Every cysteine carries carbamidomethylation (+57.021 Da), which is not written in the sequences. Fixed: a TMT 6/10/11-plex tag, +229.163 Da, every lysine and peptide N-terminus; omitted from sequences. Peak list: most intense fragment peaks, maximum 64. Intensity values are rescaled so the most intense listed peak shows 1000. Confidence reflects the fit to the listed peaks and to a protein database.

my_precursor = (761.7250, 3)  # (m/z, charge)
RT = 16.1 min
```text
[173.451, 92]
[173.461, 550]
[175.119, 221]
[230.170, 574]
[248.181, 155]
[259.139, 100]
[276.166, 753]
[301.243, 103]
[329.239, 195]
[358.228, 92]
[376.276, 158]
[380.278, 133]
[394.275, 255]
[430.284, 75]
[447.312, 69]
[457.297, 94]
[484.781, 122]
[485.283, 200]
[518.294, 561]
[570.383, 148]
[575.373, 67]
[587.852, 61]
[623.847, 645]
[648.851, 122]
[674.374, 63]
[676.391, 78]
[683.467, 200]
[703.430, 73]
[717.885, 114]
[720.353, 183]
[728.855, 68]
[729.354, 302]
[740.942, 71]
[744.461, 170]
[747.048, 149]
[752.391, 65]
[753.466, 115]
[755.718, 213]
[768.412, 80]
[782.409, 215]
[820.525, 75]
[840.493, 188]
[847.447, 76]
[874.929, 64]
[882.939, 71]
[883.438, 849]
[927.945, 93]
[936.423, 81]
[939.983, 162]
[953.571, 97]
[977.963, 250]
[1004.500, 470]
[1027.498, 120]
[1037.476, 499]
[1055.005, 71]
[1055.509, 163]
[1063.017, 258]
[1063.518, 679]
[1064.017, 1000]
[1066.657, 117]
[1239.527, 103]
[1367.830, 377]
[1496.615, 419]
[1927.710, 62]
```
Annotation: 175.119 [y1] | 230.170 [cleaved tag] | 259.139 [y2-NH3] | 276.166 [y2] | 301.243 [a1] | 329.239 [b1] | 394.275 [b3^2+] | 430.284 [b2] | 518.294 [y4] | 623.847 [b7^2+] | 674.374 [b8^2+] | 717.885 [b9^2+] | 720.353 [y6] | 755.718 [parent-H2O^3+] | 782.409 [b10^2+] | 874.929 [b12-NH3^2+] | 883.438 [b12^2+] | 936.423 [y8] | 939.983 [b13^2+] | 977.963 [y15^2+] | 1004.500 [b14^2+] | 1037.476 [y9] | 1239.527 [y11] | 1496.615 [y13]
Rank 1: VTKPCSDTSESDLETR 0.99
Modified residues: only the fixed ones; Molecular formula: C88[13C]8H161N23[15N]2O36S; Precursor mass error: +2.9 ppm; Explained intensity: 51%; Backbone bonds with an ion: 12 of 15; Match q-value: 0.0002; Source protein: Coiled-coil domain-containing protein 136 (CCDC136, Q96JN2); Location: 999-1014; Measured neutral mass: 2282.153 Da

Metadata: The origin of the sample is Homo sapiens. Recorded for this sample: material: sperm from semen; clinical group: normal. The protein sample was treated with trypsin for digestion. These are HCD spectra acquired on Orbitrap Fusion.